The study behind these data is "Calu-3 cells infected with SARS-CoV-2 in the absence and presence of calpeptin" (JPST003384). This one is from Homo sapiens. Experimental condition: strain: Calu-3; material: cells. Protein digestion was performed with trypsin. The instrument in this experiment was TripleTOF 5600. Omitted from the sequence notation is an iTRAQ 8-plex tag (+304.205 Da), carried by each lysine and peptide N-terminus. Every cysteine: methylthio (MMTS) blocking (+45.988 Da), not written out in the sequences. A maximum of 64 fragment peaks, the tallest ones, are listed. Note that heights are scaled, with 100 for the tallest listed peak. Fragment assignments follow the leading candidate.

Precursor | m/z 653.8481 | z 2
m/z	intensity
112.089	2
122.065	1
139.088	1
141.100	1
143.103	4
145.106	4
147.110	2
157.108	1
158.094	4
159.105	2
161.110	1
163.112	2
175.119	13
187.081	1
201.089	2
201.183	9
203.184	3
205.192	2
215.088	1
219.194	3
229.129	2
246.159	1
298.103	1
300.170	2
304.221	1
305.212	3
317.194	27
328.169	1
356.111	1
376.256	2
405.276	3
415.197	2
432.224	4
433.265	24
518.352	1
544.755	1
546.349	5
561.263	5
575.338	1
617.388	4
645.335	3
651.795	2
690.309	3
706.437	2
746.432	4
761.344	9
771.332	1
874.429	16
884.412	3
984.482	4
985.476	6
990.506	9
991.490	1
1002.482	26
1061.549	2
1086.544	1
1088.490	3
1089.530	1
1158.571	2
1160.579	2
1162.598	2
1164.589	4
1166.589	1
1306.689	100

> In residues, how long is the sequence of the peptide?
9 amino acid residues.

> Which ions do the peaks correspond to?
175.119 is y1 | 246.159 is y2 | 317.194 is y3 | 432.224 is y4 | 561.263 is y5 | 690.309 is y6 | 761.344 is y7 | 874.429 is y8 | 433.265 is b1 | 546.349 is b2 | 617.388 is b3 | 746.432 is b4 | 990.506 is b6 | 1061.549 is b7 | 157.108 is y1-H2O | 158.094 is y1-NH3 | 229.129 is y2-NH3 | 300.170 is y3-NH3 | 415.197 is y4-NH3 | 405.276 is a1 | 518.352 is a2 | 645.335 is precursor-NH3^2 | 1306.689 is precursor | 112.089 is imm R-NH3 | 305.212 is tag ion

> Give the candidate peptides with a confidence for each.
QLAEEDAAR, 99%

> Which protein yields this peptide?
Plectin (PLEC, Q15149), residues 1955 to 1963.

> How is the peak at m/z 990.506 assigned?
At m/z 990.506: b6, corresponding to the first 6 residues (QLAEED), charge 1+.